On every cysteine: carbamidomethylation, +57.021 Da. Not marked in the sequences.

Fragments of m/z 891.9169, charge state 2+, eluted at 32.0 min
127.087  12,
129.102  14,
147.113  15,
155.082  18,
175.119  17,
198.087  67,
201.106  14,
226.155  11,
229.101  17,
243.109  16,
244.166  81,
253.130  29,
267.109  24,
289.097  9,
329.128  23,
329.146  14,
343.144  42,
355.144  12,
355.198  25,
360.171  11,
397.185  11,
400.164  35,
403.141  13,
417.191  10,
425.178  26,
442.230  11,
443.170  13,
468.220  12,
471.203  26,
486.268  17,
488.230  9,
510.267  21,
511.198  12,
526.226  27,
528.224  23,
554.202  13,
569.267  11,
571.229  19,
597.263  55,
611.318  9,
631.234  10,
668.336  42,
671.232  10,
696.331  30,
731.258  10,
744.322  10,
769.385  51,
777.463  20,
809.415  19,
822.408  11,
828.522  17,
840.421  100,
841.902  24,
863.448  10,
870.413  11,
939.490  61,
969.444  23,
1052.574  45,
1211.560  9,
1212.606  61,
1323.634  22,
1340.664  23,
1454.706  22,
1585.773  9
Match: (carb)-GPMNQCLVATGTHEPK [near certain, 99%]
Monoisotopic mass: 1781.8189 Da; Error: +0.2 ppm; Intensity explained: 67%; Bonds covered: 14 of 15; Source protein: Urokinase plasminogen activator surface receptor (PLAUR, Q03405); Residues: 239-254; Protein's organism: Homo sapiens; Measured neutral mass: 1781.819 Da
Matched peaks: 129.102 is y_1-18 | 147.113 is y_1 | 198.087 is b_2 | 201.106 is internal-PM-28 | 226.155 is y_2-18 | 229.101 is internal-PM | 243.109 is internal-NQ | 244.166 is y_2 | 267.109 is internal-HE | 289.097 is internal-QC | 329.128 is b_3 | 343.144 is internal-PMN | 355.198 is y_3-18 | 397.185 is internal-TGTH | 403.141 is internal-NQC | 425.178 is internal-GTHE | 443.170 is b_4 | 471.203 is internal-PMNQ | 510.267 is y_4 | 554.202 is b_5-17 | 571.229 is b_5 | 611.318 is y_5 | 631.234 is internal-PMNQC | 668.336 is y_6 | 731.258 is b_6 | 744.322 is internal-PMNQCL | 769.385 is y_7 | 822.408 is y_8-18 | 840.421 is y_8 | 841.902 is y_15(2+) | 939.490 is y_9 | 1052.574 is y_10 | 1212.606 is y_11 | 1323.634 is y_12-17 | 1340.664 is y_12 | 1454.706 is y_13

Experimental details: Taxon: Homo sapiens. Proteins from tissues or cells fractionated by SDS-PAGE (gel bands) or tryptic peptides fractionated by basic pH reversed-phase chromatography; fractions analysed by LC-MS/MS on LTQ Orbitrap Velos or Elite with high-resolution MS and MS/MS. Experimental condition: clinical group: histologically normal; time: adult; material: monocytes; extract: basic reversed-phase peptide fractionation; method: basic reversed-phase fractionation, LTQ Orbitrap Elite; fraction: 02. Cleaved with trypsin. Fragment ions were generated by HCD.